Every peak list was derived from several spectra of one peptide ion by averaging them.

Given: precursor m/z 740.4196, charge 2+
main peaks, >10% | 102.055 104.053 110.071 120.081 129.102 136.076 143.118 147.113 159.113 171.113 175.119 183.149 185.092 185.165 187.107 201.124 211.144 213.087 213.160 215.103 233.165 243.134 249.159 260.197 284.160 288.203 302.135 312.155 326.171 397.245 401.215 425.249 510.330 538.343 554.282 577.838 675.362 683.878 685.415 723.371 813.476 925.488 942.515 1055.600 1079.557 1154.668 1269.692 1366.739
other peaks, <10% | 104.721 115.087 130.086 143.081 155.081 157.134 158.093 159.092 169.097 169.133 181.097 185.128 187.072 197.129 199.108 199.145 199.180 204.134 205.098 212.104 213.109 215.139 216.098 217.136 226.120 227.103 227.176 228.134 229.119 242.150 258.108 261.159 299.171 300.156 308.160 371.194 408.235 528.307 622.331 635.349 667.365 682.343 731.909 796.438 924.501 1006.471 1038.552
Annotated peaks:
  175.119 y1 +R
  288.203 y2 +L
  685.415 y5 +FIH
  813.476 y6 +Q
  528.307 y8(2+) +LE
  1154.668 y9 +V
  577.838 y9(2+)
  1269.692 y10 +D
  635.349 y10(2+)
  1366.739 y11 +P
  683.878 y11(2+)
  211.144 b2 +LP
  326.171 b3 +D
  667.365 b6 +VLE
  158.093 y1-NH3
  408.235 y3-NH3
  796.438 y6-NH3
  675.362 y11-NH3(2+)
  308.160 b3-H2O
  1038.552 b9-NH3
  183.149 a2
  731.909 precursor-NH3(2+)
  185.092 int(PD-CO)
  185.165 int(VL-CO)
  187.107 int(DV-CO)
  213.087 int(PD)
  213.160 int(VL)
  215.103 int(DV)
  215.139 int(LE-CO)
  233.165 int(FI-CO)
  243.134 int(LE)
  258.108 int(EQ)
  261.159 int(FI)
  312.155 int(PDV)
  371.194 int(LEQ)
  554.282 int(PDVLE)
  682.343 int(PDVLEQ)
  102.055 imm E
  110.071 imm H
  120.081 imm F
Best match: LPDVLEQFIHLR - 99%
Explained intensity: 55%; From protein: ATP synthase subunit delta (atpH, P0ABA4); Protein's organism: Escherichia coli

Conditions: This one is from Escherichia coli. Frag. method: HCD.